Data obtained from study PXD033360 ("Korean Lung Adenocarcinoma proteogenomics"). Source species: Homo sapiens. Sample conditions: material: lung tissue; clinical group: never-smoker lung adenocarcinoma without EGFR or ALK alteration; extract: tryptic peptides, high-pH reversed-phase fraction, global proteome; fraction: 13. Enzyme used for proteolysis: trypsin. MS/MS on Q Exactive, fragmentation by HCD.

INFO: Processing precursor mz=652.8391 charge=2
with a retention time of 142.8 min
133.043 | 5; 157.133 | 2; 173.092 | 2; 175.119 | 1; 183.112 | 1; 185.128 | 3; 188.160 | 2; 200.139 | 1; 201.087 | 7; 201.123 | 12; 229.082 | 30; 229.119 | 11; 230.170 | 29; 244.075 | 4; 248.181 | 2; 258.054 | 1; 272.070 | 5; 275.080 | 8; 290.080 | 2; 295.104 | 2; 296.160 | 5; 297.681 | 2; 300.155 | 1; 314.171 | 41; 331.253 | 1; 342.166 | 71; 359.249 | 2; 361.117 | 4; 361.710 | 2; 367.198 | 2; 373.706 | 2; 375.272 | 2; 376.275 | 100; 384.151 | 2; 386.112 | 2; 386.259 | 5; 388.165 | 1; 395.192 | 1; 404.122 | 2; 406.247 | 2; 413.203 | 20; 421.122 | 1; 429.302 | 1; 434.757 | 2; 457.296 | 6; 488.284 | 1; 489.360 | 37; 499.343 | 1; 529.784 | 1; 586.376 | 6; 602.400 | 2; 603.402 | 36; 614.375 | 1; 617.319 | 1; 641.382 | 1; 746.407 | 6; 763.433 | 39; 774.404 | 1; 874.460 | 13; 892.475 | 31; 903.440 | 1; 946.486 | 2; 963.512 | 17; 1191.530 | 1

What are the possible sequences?
(ac)-ADLAEC(cam)NIK(tmt) (99%)

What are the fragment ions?
imm(C(cam)): 133.04
internal-LA-CO: 157.13
internal-LA: 185.13
a2: 201.09
internal-DL-CO: 201.12
b2: 229.08
internal-DL: 229.12
tag ion: 230.17
internal-EC(cam)-H2O: 272.07
internal-C(cam)N: 275.08
internal-EC(cam): 290.08
internal-DLA: 300.16
a3: 314.17
b3: 342.17
y1-NH3: 359.25
internal-AEC(cam): 361.12
y4-NH3²⁺: 373.71
y1: 376.28
internal-EC(cam)N-H2O: 386.11
internal-C(cam)NI: 388.17
b4-H2O: 395.19
internal-EC(cam)N: 404.12
b4: 413.20
y2: 489.36
y3-NH3: 586.38
y3: 603.40
y4-NH3: 746.41
y4: 763.43
y5-H2O: 874.46
y5: 892.48
y6-NH3: 946.49
y6: 963.51

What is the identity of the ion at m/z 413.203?
What appears at m/z 413.203 is b4, namely the first 4 residues (ADLA), charge 1+.

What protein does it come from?
Kinesin-1 heavy chain (KIF5B, P33176), residues 2 to 10.

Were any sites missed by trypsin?
None were missed.